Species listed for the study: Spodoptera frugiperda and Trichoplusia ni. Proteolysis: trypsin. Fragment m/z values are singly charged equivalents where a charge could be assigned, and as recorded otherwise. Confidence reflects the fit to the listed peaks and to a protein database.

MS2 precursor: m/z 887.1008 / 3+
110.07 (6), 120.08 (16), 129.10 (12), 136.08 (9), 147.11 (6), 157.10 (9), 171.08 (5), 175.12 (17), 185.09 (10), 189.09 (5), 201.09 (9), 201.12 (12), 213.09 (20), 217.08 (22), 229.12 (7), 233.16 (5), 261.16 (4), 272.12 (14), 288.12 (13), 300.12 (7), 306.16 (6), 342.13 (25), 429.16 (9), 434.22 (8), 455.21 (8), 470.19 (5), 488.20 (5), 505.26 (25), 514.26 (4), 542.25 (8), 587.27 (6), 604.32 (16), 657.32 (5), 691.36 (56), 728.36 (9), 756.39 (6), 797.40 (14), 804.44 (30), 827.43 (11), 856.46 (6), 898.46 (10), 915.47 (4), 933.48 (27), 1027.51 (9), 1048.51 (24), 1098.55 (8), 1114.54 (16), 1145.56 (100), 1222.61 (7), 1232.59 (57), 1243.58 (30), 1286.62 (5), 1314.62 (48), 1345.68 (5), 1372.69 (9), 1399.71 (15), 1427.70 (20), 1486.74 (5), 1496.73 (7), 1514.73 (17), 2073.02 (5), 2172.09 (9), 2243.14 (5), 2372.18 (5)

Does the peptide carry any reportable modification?
No, nothing to report.

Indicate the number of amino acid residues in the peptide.
Peptide length = 24 residues.

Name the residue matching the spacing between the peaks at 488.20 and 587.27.
The gap equals 99.07 and corresponds to valine (V), which has a residue mass of 99.07.

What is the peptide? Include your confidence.
1. TDAEAVLREEEAISPDELSVAQMR (near certain)

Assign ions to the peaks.
- internal SP-CO, 157.10
- y1+, 175.12
- internal SP, 185.09
- a2+, 189.09
- internal AE, 201.09
- internal IS, 201.12
- internal PD, 213.09
- b2+, 217.08
- internal AEA, 272.12
- b3+, 288.12
- internal SPD, 300.12
- y2+, 306.16
- internal PDE, 342.13
- internal SPDE, 429.16
- y3+, 434.22
- internal PDEL, 455.21
- b5+, 488.20
- y4+, 505.26
- internal PDELS, 542.25
- b6+, 587.27
- y5+, 604.32
- y6+, 691.36
- b15-H2O++, 797.40
- y7+, 804.44
- b8+, 856.46
- y8-H2O+, 915.47
- y8+, 933.48
- y9+, 1048.51
- b10+, 1114.54
- y10+, 1145.56
- y11+, 1232.59
- b11+, 1243.58
- a12+, 1286.62
- b12+, 1314.62
- y12+, 1345.68
- a13+, 1399.71
- b13+, 1427.70
- a14+, 1486.74
- b14-H2O+, 1496.73
- b14+, 1514.73
- y18+, 2073.02
- y19+, 2172.09
- y20+, 2243.14
- y21+, 2372.18

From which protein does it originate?
Endoplasmin (LOC118262141, A0A9R0EES5, Spodoptera frugiperda), residues 47 to 70 (shared; other genes: 3).

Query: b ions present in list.
b2, b3, b5, b6, b8, b10, b11, b12, b13 and b14.

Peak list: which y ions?
y1, y2, y3, y4, y5, y6, y7, y8, y9, y10, y11, y12, y18, y19, y20 and y21.